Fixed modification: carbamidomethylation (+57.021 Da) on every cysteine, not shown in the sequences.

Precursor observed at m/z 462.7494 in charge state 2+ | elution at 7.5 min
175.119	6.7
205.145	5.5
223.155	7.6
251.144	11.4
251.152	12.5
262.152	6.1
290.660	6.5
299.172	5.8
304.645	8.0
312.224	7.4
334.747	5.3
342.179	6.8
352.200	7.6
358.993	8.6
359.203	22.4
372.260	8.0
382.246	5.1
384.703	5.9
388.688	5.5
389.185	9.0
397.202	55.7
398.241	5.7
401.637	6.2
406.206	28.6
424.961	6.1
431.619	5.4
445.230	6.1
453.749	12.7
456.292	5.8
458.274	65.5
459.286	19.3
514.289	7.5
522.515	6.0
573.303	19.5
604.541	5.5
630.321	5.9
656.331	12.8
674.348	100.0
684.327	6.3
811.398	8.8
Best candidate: LHTDVPSR (prob. 0.99)
Mods: none; Molecular formula: C39H65N13O13; Mass error: +1.9 ppm; Matched intensity: 68%; Order not fixed by the main ion series: none
Identified fragments:
674.35 → y6
458.27 → y4
397.20 → y7-H2O++
406.21 → y7++
359.20 → y3
573.30 → y5
656.33 → y6-H2O
453.75 → precursor-H2O++
251.15 → b2
811.40 → y7
223.16 → a2
352.20 → b3
342.18 → y3-NH3
175.12 → y1
262.15 → y2

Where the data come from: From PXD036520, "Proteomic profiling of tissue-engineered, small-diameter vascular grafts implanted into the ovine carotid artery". Derived from Ovis aries. The digesting enzyme was trypsin. The mass spectrometer was timsTOF Pro.